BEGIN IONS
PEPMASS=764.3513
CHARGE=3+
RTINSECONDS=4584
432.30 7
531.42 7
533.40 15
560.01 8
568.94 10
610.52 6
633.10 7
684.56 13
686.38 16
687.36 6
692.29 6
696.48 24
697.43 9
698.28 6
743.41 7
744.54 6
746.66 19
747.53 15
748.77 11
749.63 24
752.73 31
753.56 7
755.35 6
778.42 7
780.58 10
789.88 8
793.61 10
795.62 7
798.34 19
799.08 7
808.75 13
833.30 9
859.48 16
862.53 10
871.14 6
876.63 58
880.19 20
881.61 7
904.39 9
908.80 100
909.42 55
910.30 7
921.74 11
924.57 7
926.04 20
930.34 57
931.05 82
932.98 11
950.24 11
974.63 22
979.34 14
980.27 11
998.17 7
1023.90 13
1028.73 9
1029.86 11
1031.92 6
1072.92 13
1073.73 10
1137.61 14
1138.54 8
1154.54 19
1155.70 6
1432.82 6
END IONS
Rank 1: INGFTYVETEYDYYTGEVK
Match confidence: 90%
Chemical formula: C106H147N21O36
Calculated mass: 2290.0318 Da
Mass error: +0.1 ppm
Matched intensity: 30%
Measured neutral mass: 2290.032 Da
Order not shown by the fragments: I1-V7, T9-E10, Y13-V18
Annotation: 859.48 (y7), 974.63 (y8), 1137.61 (y9), 684.56 (y11++), 795.62 (b7), 924.57 (b8), 1154.54 (b10), 1432.82 (b12), 1072.92 (b18++), 778.42 (b7-NH3), 568.94 (b10-H2O++), 950.24 (b16-H2O++), 533.40 (y5 or b5), 696.48 (y6 or b6), 798.34 (y13++ or b13++), 880.19 (y14++ or b14++), 921.74 (b15-H2O++ or y15-H2O++), 930.34 (y15++ or b15++), 1138.54 (y9 13C), 1155.70 (b10 13C)

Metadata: The proteins underwent trypsin digestion. The method of fragmentation was CID. Expect fragment mass errors of up to 0.5 m/z.